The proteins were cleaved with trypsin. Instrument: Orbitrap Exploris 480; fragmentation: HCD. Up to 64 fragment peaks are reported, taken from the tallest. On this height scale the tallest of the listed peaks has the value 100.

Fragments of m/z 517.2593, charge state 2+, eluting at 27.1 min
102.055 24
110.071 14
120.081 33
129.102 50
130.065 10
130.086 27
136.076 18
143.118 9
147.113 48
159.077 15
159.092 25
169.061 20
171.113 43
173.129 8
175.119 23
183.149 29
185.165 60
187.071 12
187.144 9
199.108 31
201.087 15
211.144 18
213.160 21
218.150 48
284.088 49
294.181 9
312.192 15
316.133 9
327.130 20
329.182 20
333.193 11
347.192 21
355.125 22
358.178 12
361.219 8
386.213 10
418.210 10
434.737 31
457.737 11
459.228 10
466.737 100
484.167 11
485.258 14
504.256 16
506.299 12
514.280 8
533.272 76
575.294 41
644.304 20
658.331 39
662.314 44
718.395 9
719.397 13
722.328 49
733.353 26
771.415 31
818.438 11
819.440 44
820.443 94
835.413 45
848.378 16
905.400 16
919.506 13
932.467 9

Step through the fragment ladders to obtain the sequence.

In neutral form, the 2+ precursor at m/z 517.2593 has a mass of 1032.504 Da.

Here is the y series, read from the C-terminus and starting from water plus a proton (19.018):
y1 147.113: +128.095 = K
y2 333.193: +186.080 = W
y4 504.256: +171.063 = a gap that fits G + N (order open)
y5 575.294: +71.038 = A
y6 722.328: +147.034 = M(+15.99)
y7 835.413: +113.085 = L/I
y8 932.467: +97.054 = P
MH+ - last y ion: 101.04 = T

b ladder, read from the N-terminal end, beginning with a proton (1.007):
b2 199.108: +198.101 = a gap that fits P + T (order open)
b3 312.192: +113.084 = L/I
b4 459.228: +147.036 = M(+15.99)

Reading, N- to C-terminus: TPLM[Oxidation]A(171.063 Da)WK (unresolved stretches are given as masses). Read L as L or I.

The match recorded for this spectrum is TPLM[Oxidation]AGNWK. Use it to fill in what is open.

GN weighs 171.064, for the gap of 171.063.
Peptide mass: 1032.506 Da (calculated).

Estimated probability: 99%
What each peak is: y1-H2O at 129.102 | y1-NH3 at 130.086 | y1 at 147.113 | imm W at 159.092 | a2 at 171.113 | b2 at 199.108 | b3-H2O at 294.181 | b3 at 312.192 | y2 at 333.193 | internal PLM[Oxidation] at 358.178 | y7-CH4SO 2+ at 386.213 | y7 2+ at 418.210 | y8-CH4SO 2+ at 434.737 | b4 at 459.228 | y8 2+ at 466.737 | prec-CH4SO 2+ at 485.258 | y4 at 504.256 | y5 at 575.294 | y6-CH4SO at 658.331 | y6 at 722.328 | y7-CH4SO at 771.415 | y7 at 835.413 | y8 at 932.467